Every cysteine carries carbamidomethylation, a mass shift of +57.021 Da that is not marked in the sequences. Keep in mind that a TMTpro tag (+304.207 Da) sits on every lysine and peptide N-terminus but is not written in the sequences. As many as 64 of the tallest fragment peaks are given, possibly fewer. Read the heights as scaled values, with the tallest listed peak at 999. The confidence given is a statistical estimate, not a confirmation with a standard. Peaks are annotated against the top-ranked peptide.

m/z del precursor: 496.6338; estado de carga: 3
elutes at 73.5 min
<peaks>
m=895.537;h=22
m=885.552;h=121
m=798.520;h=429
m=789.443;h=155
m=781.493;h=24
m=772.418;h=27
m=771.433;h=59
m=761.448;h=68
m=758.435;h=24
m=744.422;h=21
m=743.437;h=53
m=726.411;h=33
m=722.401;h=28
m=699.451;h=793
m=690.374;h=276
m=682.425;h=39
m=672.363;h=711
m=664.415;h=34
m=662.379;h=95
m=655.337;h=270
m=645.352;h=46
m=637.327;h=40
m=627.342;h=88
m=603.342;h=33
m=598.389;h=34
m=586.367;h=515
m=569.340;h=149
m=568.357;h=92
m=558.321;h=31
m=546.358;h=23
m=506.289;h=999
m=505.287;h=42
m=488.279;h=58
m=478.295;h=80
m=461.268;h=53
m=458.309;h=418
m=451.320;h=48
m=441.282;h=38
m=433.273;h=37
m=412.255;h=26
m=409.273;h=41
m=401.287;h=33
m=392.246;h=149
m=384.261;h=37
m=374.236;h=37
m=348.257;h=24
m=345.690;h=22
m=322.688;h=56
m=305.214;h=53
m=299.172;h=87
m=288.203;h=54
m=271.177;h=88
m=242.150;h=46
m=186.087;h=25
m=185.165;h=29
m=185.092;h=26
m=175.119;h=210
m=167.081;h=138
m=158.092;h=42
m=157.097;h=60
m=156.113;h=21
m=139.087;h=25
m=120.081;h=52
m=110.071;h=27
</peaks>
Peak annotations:
b2: 506.289
y6: 699.451
b4-H2O: 672.363
y5: 586.367
y7: 798.520
y4: 458.309
b4: 690.374
y1: 175.119
b5: 789.443
b1: 392.246
y5-NH3: 569.340
int PS-H2O: 167.081
y8: 885.552
a4: 662.379
y2-NH3: 271.177
int LQG: 299.172
a2: 478.295
a5: 761.448
int PS-CO: 157.097
b5-H2O: 771.433
b2-H2O: 488.279
y2: 288.203
tag ion: 305.214
int LQ: 242.150
y1-NH3: 158.092
y6-NH3: 682.425
y4-NH3: 441.282
y3-NH3: 384.261
b3: 603.342
y3: 401.287
b5-NH3: 772.418
int LQGL: 412.255
int PS: 185.092
int QG: 186.087
y7-NH3: 781.493
ID: SNPSVLQGLLR
Confidence: secure, 99%
Modifications: only the fixed ones | Molecular formula: C59[13C]7H115N17[15N]2O19 | Explained intensity: 82% | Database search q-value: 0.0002 | Protein's organism: Rattus norvegicus | Observed mass: 1486.880 Da

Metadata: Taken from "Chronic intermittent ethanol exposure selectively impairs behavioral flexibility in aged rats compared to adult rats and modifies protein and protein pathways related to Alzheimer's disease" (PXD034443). Sample origin: Rattus norvegicus. The sample: material: hippocampus; time: aged (70 weeks old at start); tmt mix: ethanol gavage and water gavage rats; fraction: 12. Digestion protease: trypsin. Source instrument: Q Exactive HF.